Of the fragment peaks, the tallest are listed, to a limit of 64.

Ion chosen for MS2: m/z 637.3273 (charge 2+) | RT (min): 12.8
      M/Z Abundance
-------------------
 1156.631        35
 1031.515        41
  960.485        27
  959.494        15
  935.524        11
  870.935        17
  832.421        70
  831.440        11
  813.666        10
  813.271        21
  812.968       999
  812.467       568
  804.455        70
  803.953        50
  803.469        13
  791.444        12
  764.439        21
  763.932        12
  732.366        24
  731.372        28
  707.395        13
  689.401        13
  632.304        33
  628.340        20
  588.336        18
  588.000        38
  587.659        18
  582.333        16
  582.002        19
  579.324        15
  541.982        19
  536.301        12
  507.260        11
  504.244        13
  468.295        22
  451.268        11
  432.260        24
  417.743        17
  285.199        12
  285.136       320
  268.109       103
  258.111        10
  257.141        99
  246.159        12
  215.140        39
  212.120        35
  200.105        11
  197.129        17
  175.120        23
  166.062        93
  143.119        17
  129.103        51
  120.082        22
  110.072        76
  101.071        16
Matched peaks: Imm-Q (101.071), y1 (175.120), a2 (215.140), y2 (246.159), y4 (504.244), y9-H2O++ (507.260), y5 (632.304), y6 (731.372), y7 (832.421), y8 (960.485), y9 (1031.515)
Leading candidate: EIAQTVQEEAR (prob. 90%)
Modifications: none
Monoisotopic mass: 1272.6310 Da
Explained intensity: 9%
Backbone bonds with an ion: 8 of 10
Protein: Valine--tRNA ligase (valS, A0A8S0XA20)
Protein's organism: Acididesulfobacillus acetoxydans
Precursor neutral mass: 1272.640 Da
Residues the ladder does not order: E1-I2

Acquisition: Taxon: Acididesulfobacillus acetoxydans. Experimental condition: strain: DSM 29876; material: cells; medium: anoxic basal medium with glycerol and yeast extract; time: mid-exponential phase; treatment: sulfate as electron acceptor (20 mM sulfate). The proteins had been digested by trypsin. The instrument was Orbitrap Exploris 480, and the fragmentation method was HCD.